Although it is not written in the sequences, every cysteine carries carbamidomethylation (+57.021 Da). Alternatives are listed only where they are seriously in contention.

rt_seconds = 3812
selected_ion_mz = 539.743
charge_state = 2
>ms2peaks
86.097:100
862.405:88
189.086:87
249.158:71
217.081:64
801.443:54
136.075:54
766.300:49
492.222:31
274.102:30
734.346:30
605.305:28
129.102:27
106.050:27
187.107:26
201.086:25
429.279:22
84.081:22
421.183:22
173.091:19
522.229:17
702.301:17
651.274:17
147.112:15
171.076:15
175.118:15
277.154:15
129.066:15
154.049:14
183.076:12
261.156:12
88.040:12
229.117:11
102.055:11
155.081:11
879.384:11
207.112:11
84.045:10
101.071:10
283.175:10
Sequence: SEQELDAMR, probability 0.99
Modifications: none; Theoretical neutral mass: 1077.4761 Da; Explained intensity: 44%; Cleavages seen: 5 of 8; Specificity: one end was not made by the enzyme; Order taken from the database: S1-E2, D6-M8
Annotated peaks: E-18 immonium 84.05 | L/I immonium 86.10 | D immonium 88.04 | Q immonium 101.07 | E immonium 102.06 | y(1) 175.12 | a(2) 189.09 | b(2) 217.08 | LD internal 229.12 | y(4) 492.22 | y(5) 605.31 | y(6) 734.35 | y(7) 862.41

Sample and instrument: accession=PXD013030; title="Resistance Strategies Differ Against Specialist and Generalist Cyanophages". Sample conditions: organism: Synechococcus; treatment: cyanophage infection. The digestion used trypsin. For these measurements the instrument was Q Exactive and fragmentation was done by HCD.